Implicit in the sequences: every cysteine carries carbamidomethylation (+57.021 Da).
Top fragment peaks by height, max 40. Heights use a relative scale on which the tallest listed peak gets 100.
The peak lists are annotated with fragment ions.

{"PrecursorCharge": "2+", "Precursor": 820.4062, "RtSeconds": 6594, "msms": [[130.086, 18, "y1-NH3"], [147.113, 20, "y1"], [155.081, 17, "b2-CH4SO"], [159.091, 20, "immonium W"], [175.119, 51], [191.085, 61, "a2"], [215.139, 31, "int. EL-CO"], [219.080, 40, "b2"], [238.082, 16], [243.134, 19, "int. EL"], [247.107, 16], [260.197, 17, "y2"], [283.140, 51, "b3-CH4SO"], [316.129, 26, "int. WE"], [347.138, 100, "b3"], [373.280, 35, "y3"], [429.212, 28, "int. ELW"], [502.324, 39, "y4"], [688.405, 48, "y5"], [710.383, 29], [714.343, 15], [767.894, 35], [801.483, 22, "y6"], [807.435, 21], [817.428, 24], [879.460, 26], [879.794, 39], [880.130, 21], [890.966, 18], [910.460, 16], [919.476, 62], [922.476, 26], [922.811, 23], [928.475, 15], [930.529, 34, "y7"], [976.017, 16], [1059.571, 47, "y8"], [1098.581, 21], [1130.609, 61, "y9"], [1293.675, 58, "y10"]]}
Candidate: M[+15.9949]AQYAEELWELLK, 99%
Mods: oxidation on M1 | Calculated monoisotopic mass: 1638.7963 Da | Bonds covered: 11 of 12 | Neutral mass: 1638.798 Da

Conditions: Taxon: Cajanus cajan. Conditions of this sample: material: leaf. Protein digestion was performed with trypsin. These spectra were measured on Q Exactive HF.